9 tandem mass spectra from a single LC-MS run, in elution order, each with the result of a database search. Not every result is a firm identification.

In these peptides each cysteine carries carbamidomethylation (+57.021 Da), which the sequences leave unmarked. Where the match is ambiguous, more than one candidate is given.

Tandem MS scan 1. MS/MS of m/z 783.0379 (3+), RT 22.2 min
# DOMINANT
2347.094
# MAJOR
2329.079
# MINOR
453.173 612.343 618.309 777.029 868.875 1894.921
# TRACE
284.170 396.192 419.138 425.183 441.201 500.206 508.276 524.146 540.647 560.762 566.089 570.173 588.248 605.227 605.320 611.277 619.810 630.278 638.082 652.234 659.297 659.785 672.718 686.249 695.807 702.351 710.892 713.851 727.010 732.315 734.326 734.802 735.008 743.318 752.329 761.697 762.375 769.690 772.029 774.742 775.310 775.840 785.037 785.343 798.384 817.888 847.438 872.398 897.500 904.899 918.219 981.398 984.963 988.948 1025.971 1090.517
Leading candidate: EDAHYVM(ox)HLHSDQGVAVSAHK
P(correct): 90%
Annotated peaks:
2347.094	parent
612.343	y6
777.029	parent-H2O 3+
1894.921	y17
453.173	b4
618.309	y12 2+
500.206	b8 2+
761.697	parent-CH4SO 3+
981.398	b8-H2O
284.170	y2
659.785	b11-H2O 2+

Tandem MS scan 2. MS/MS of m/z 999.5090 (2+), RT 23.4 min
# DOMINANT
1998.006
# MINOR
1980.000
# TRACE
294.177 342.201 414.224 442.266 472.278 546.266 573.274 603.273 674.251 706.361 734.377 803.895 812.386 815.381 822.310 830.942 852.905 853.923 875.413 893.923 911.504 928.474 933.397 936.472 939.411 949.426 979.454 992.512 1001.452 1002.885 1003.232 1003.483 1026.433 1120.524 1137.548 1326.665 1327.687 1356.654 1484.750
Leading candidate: IVETAGYKPQEHVDHFK
P(correct): 90%
Annotated peaks:
1998.006	parent
734.377	b7
852.905	b15 2+
546.266	y4
342.201	b3
1484.750	y12
294.177	y2

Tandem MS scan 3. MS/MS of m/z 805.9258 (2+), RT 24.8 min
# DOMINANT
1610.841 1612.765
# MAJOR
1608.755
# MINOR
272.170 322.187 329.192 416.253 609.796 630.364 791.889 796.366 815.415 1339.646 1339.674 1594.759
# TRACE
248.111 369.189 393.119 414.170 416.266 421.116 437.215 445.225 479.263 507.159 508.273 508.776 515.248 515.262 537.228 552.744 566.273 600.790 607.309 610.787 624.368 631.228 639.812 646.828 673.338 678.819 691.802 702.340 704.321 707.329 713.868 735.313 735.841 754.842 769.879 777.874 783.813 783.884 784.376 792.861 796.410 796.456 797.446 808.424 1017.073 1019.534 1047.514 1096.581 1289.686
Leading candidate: IAHDQHLPALAGDPR
P(correct): 70%
Competing matches: IAHDQHLPAIAGDPR, probability 20%
Annotated peaks for the first candidate:
1610.841	parent
272.170	y2
1339.674	b13
322.187	b3
815.415	b7
437.215	b4
713.868	y13 2+
369.189	y3-H2O
1096.581	b10
515.262	y5
702.340	b6

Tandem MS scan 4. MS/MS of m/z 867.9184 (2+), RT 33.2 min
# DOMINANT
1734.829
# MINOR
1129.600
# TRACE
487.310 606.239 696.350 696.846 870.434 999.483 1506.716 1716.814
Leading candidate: VEDFDIEVGEDGVRR
P(correct): 90%
Annotated peaks:
1734.829	parent
1129.600	y10
487.310	y4
606.239	b5
696.846	y12 2+ iso1
696.350	y12 2+
999.483	y9-NH3
1506.716	y13
870.434	y8-NH3

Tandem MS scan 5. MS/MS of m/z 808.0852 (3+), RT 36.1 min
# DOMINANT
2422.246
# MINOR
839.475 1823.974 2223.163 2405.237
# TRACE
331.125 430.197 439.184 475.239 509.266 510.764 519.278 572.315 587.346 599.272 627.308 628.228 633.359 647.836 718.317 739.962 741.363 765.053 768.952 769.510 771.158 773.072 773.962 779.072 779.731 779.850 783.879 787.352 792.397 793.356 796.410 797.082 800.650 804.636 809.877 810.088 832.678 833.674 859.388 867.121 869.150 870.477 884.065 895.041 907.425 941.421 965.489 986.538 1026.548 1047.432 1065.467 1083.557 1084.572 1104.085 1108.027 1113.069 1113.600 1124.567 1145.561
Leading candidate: AQGNDLSTPRPDLAFPGLKPGDR
P(correct): 90%
Annotated peaks:
2422.246	parent
2223.163	y21
1823.974	y17
839.475	y8
986.538	y9
1124.567	b22 2+
1026.548	y19 2+
599.272	b6
1083.557	y20 2+
792.397	b15 2+
787.352	b8
572.315	y5
783.879	b15-NH3 2+

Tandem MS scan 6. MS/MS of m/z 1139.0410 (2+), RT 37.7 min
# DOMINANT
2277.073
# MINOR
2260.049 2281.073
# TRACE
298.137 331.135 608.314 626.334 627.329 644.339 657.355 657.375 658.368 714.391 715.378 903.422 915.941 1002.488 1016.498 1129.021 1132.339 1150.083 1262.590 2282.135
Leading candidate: SWGVTLSDGIGSSDSNGPGTNIR
P(correct): 90%
Annotated peaks:
2277.073	parent
1016.498	b10
644.339	b6
657.375	y6
331.135	b3
1002.488	y21 2+
903.422	b9
714.391	y7
915.941	y19-NH3 2+
626.334	b6-H2O

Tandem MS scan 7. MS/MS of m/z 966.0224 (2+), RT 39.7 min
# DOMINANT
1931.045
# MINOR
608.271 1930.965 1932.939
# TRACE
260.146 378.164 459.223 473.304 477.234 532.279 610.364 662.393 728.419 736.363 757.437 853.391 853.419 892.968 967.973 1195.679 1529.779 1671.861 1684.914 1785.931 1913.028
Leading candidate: VFTEMKPDIIFHAAALK
P(correct): 99%
Annotated peaks:
1931.045	parent
608.271	b5
1195.679	y11
1671.861	b15
1684.914	y15
892.968	b16 2+
736.363	b6
473.304	y5
757.437	y7
1529.779	b13
459.223	b4-H2O
477.234	b4
378.164	int. FTE
610.364	y6
662.393	y12 2+

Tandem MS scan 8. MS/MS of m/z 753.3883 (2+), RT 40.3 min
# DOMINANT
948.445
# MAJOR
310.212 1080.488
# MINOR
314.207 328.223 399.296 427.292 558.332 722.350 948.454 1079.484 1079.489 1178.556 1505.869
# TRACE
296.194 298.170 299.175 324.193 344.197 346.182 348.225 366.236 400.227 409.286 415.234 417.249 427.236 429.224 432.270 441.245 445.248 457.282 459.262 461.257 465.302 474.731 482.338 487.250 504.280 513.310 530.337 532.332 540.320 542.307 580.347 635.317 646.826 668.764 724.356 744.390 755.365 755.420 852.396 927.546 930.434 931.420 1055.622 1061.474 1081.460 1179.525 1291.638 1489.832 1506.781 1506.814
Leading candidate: LTLVMPESMSIER
P(correct): 99%
Annotated peaks:
948.445	y8
310.212	b3-H2O
427.292	b4
399.296	a4
314.207	int. TLV
328.223	b3
1079.484	y9
558.332	b5
1178.556	y10
722.350	y6
1291.638	y11
474.731	y8 2+
530.337	a5
504.280	y4
445.248	int. TLVM
635.317	y5
931.420	y8-NH3
417.249	y3
540.320	b5-H2O
930.434	y8-H2O
296.194	int. TLV-H2O
409.286	b4-H2O
487.250	y4-NH3
1061.474	y9-H2O
744.390	parent-H2O 2+

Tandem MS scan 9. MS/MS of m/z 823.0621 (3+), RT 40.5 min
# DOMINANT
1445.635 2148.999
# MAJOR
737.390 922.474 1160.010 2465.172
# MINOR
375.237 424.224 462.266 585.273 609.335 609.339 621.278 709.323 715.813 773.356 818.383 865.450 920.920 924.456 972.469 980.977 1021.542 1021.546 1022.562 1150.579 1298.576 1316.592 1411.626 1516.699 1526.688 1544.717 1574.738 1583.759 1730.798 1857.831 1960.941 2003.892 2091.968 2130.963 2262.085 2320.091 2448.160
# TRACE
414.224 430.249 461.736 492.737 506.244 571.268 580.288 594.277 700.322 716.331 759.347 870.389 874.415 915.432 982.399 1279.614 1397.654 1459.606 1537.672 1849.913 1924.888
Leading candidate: FGIGMNTDHTLEEVGQQFSVTR at M+1
P(correct): 90%
Annotated peaks:
2148.999	y19
1445.635	b13
922.474	y8
737.390	y6
865.450	y7
1960.941	y17
1316.592	b12
2091.968	b19
609.335	y5
2130.963	y19-H2O
1021.542	y9
1544.717	b14
1298.576	b12-H2O
1526.688	b14-H2O
980.977	y17 2+
1857.831	b17
462.266	y4
972.469	y17-NH3 2+
2262.085	y20
1516.699	a14
375.237	y3
920.920	b17-NH3 2+
424.224	y7-H2O 2+
1150.579	y10
585.273	b11-H2O 2+
594.277	b11 2+
506.244	b5
915.432	y16-NH3 2+
1279.614	y11
461.736	y8 2+

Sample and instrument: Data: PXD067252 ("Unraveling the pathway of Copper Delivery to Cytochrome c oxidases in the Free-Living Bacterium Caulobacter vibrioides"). The sample under study is from Caulobacter vibrioides NA1000. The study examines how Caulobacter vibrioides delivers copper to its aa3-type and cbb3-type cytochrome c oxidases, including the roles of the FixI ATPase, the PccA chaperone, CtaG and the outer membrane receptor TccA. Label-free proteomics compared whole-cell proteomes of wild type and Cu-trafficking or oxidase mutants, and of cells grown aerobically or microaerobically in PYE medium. Conditions of this sample: strain: NA1000; material: whole cells. The peptides result from digestion with trypsin. Instrument | timsTOF Pro.